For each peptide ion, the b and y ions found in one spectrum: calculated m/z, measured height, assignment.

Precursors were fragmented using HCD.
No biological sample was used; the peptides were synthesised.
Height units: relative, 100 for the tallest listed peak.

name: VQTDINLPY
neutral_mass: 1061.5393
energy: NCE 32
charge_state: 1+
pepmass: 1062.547
n | m/z | intensity | ion
:--- | :--- | :--- | :---
1 | 228.1343 | 100.00 | b2
2 | 279.1339 | 72.02 | y2
3 | 329.1819 | 17.40 | b3
4 | 392.2180 | 8.53 | y3
5 | 444.2089 | 91.85 | b4
6 | 557.2930 | 76.71 | b5
7 | 671.3359 | 31.59 | b6
8 | 784.4199 | 51.46 | b7

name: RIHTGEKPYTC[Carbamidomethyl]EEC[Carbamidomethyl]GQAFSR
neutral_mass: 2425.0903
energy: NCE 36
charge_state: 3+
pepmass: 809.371
n | m/z | intensity | ion
:--- | :--- | :--- | :---
1 | 175.1190 | 25.49 | y1
2 | 347.6852 | 19.82 | b6^2
3 | 407.2514 | 17.96 | b3
4 | 409.2194 | 32.71 | y3
5 | 411.7327 | 13.38 | b7^2
6 | 460.2591 | 18.27 | b8^2
7 | 480.2565 | 25.63 | y4
8 | 665.3365 | 56.79 | y6
9 | 672.3299 | 20.76 | b11^2
10 | 694.3631 | 66.06 | b6
11 | 822.4581 | 100.00 | b7
12 | 825.3672 | 46.02 | y7
13 | 954.4098 | 42.90 | y8
14 | 1083.4524 | 42.58 | y9
15 | 1243.4830 | 40.26 | y10
16 | 1344.5308 | 42.92 | y11

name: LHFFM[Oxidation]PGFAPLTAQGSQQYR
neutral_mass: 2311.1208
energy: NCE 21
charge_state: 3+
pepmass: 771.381
n | m/z | intensity | ion
:--- | :--- | :--- | :---
1 | 175.1190 | 9.68 | y1
2 | 251.1503 | 4.92 | b2
3 | 338.1823 | 12.98 | y2
4 | 346.6649 | 0.48 | b5^2
5 | 369.6801 | 0.52 | y6^2
6 | 395.1913 | 0.85 | b6^2
7 | 398.2187 | 2.53 | b3
8 | 423.7020 | 11.24 | b7^2
9 | 433.7094 | 11.52 | y7^2
10 | 466.2408 | 9.66 | y3
11 | 469.2279 | 9.26 | y8^2
12 | 497.2362 | 28.00 | b8^2
13 | 519.7518 | 12.66 | y9^2
14 | 532.7548 | 38.31 | b9^2
15 | 545.2871 | 2.87 | b4
16 | 581.2811 | 18.90 | b10^2
17 | 594.2994 | 8.47 | y4
18 | 624.8202 | 100.00 | y11^2
19 | 637.8232 | 11.64 | b11^2
20 | 660.3387 | 18.57 | y12^2
21 | 681.3315 | 17.40 | y5
22 | 688.3470 | 26.93 | b12^2
23 | 692.3225 | 20.40 | b5
24 | 723.8655 | 16.53 | b13^2
25 | 733.8730 | 1.08 | y13^2
26 | 738.3529 | 72.71 | y6
27 | 762.3837 | 0.94 | y14^2
28 | 787.8948 | 19.95 | b14^2
29 | 810.9101 | 11.58 | y15^2
30 | 816.4056 | 10.87 | b15^2
31 | 846.3967 | 6.34 | b7
32 | 859.9216 | 3.03 | b16^2
33 | 866.4115 | 44.12 | y7
34 | 923.9509 | 2.01 | b17^2
35 | 937.4486 | 25.22 | y8
36 | 987.9802 | 4.75 | b18^2
37 | 993.4651 | 16.81 | b8
38 | 1031.4962 | 0.79 | y18^2
39 | 1038.4963 | 20.85 | y9
40 | 1064.5022 | 53.96 | b9
41 | 1069.5118 | 3.48 | b19^2
42 | 1151.5803 | 3.86 | y10
43 | 1248.6332 | 25.39 | y11
44 | 1274.6390 | 6.96 | b11
45 | 1319.6703 | 3.56 | y12
46 | 1375.6868 | 2.78 | b12
47 | 1446.7239 | 3.17 | b13
48 | 1466.7386 | 0.55 | y13

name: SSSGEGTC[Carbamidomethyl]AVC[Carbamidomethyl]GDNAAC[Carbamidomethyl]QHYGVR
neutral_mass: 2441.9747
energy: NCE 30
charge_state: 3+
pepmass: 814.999
n | m/z | intensity | ion
:--- | :--- | :--- | :---
1 | 175.0713 | 30.62 | b2
2 | 175.1190 | 33.30 | y1
3 | 274.1874 | 5.31 | y2
4 | 316.1692 | 3.96 | y5^2
5 | 331.2088 | 52.73 | y3
6 | 380.1985 | 4.27 | y6^2
7 | 448.1674 | 14.04 | b5
8 | 460.2138 | 9.48 | y7^2
9 | 494.2722 | 49.10 | y4
10 | 495.7323 | 13.84 | y8^2
11 | 505.1889 | 4.84 | b6
12 | 531.2509 | 7.30 | y9^2
13 | 588.2723 | 18.51 | y10^2
14 | 606.2366 | 4.71 | b7
15 | 631.3311 | 35.64 | y5
16 | 645.7858 | 5.88 | y11^2
17 | 674.2966 | 34.01 | y12^2
18 | 754.3119 | 100.00 | y13^2
19 | 759.3896 | 20.56 | y6
20 | 766.2672 | 1.93 | b8
21 | 803.8461 | 51.76 | y14^2
22 | 837.3043 | 3.32 | b9
23 | 839.3647 | 36.16 | y15^2
24 | 919.3800 | 70.07 | y16^2
25 | 936.3727 | 3.37 | b10
26 | 969.9038 | 15.81 | y17^2
27 | 990.4574 | 38.09 | y8
28 | 998.4146 | 49.51 | y18^2
29 | 1061.4945 | 13.72 | y9
30 | 1062.9358 | 6.70 | y19^2
31 | 1091.4465 | 10.46 | y20^2
32 | 1134.9626 | 9.19 | y21^2
33 | 1175.5375 | 15.65 | y10
34 | 1178.4786 | 1.37 | y22^2
35 | 1290.5645 | 6.25 | y11
36 | 1347.5858 | 21.44 | y12
37 | 1507.6165 | 29.25 | y13
38 | 1606.6849 | 5.15 | y14
39 | 1677.7220 | 1.84 | y15

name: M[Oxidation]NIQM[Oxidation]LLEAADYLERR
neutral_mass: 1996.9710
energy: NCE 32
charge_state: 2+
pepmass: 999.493
n | m/z | intensity | ion
:--- | :--- | :--- | :---
1 | 175.1190 | 46.09 | y1
2 | 262.0856 | 18.68 | b2
3 | 331.2201 | 38.55 | y2
4 | 375.1697 | 26.37 | b3
5 | 503.2282 | 10.27 | b4
6 | 618.3226 | 6.40 | y10^2
7 | 674.8646 | 12.38 | y11^2
8 | 736.4100 | 100.00 | y5
9 | 851.4370 | 8.44 | y6
10 | 876.4318 | 5.84 | b7
11 | 922.4741 | 7.14 | y7
12 | 993.5112 | 23.77 | y8
13 | 1122.5538 | 7.75 | y9
14 | 1235.6378 | 10.22 | y10

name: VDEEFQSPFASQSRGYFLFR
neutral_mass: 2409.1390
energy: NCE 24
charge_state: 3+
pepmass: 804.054
n | m/z | intensity | ion
:--- | :--- | :--- | :---
1 | 175.1190 | 3.88 | y1
2 | 215.1026 | 17.69 | b2
3 | 344.1452 | 18.49 | b3
4 | 473.1878 | 21.18 | b4
5 | 620.2562 | 11.05 | b5
6 | 630.8278 | 6.04 | y10^2
7 | 666.3464 | 8.17 | y11^2
8 | 739.8806 | 6.02 | y12^2
9 | 748.3148 | 7.71 | b6
10 | 788.4070 | 87.35 | y13^2
11 | 831.9230 | 100.00 | y14^2
12 | 895.9523 | 82.08 | y15^2
13 | 969.4865 | 56.93 | y16^2
14 | 1034.0078 | 20.81 | y17^2
15 | 1098.5291 | 15.38 | y18^2
16 | 1156.0426 | 6.48 | y19^2